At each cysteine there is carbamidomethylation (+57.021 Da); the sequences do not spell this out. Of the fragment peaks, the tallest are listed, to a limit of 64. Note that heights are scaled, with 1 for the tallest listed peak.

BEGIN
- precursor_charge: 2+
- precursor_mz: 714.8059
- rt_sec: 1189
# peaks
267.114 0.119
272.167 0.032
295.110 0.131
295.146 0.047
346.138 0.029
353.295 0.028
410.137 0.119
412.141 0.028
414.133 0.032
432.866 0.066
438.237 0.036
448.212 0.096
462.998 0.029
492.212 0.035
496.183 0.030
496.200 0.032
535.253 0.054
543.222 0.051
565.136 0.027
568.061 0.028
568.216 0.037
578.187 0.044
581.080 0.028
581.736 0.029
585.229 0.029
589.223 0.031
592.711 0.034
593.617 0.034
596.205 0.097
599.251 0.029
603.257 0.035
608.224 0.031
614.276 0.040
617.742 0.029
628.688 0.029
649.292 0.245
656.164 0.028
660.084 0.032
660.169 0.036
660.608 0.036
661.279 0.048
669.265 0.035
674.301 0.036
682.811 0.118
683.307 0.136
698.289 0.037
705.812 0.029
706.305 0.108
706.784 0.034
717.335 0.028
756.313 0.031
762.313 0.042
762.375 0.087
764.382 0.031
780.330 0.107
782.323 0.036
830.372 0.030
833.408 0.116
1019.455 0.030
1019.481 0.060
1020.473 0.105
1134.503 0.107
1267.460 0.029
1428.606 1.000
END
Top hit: M[+15.9949]FDGEAINSSEGR (99%)
Modifications: oxidation on M1; Formula: C57H89N17O24S; Theoretical neutral mass: 1427.5987 Da; Precursor error: -1.0 ppm; Organism: Caulobacter vibrioides
Identified fragments: 1428.606 -> precursor; 649.292 -> y6; 683.307 -> precursor-CH4SO++ isotope; 295.110 -> b2; 267.114 -> a2; 410.137 -> b3; 682.811 -> precursor-CH4SO++; 833.408 -> y8; 706.305 -> precursor-NH3++; 780.330 -> b7; 1134.503 -> y11; 596.205 -> b5; 448.212 -> y4; 762.375 -> y7; 1019.481 -> y10; 535.253 -> y5; 578.187 -> b5-H2O; 762.313 -> b7-H2O; 830.372 -> b8-CH4SO; 346.138 -> b3-CH4SO; 705.812 -> precursor-H2O++

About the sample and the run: Sample from Caulobacter vibrioides NA1000. Conditions of this sample: strain: NA1000; medium: PYE. enzyme=trypsin. Instrument | timsTOF Pro.